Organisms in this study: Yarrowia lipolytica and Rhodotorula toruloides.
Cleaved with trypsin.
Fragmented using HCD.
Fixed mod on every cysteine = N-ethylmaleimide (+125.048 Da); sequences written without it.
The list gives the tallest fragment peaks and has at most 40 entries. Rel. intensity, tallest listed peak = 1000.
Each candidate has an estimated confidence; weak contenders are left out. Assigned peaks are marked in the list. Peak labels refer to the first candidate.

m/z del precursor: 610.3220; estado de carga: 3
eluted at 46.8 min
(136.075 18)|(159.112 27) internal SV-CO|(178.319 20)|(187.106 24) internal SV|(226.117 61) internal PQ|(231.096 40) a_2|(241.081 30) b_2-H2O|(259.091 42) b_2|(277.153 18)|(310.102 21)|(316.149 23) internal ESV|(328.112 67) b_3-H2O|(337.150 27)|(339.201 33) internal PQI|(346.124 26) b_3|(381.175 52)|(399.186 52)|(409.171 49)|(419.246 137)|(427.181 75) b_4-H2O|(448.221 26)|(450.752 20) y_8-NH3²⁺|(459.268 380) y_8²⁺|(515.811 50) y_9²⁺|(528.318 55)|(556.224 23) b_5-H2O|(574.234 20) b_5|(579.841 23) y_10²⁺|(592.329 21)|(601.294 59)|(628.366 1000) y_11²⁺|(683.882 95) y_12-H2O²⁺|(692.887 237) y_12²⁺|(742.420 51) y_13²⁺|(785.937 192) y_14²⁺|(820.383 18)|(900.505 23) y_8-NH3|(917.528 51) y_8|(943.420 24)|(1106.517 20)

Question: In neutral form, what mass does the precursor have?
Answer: 1827.944 Da, which is the difference m/z − 1.00728 multiplied by 3.

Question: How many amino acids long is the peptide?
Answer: Number of residues: 16.

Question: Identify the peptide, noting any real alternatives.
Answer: EESVEPQIPPTPRPPR
Assignment confidence: confident

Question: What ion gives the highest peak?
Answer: What appears at m/z 628.366 is y_11²⁺, namely the last 11 residues (PQIPPTPRPPR), charge 2+.

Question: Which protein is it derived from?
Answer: BY PROTMAP: gi|342320357|gb|EGU12298.1| Proteophosphoglycan 5 [Rhodotorula glutinis ATCC 204091] (FGENESH: predicted gene_18.66, A0A0K3CPJ8, Rhodotorula toruloides), residues 750 to 765 (other genes whose proteins hold it: 1).

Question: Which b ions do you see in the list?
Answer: b2, b3 and b5.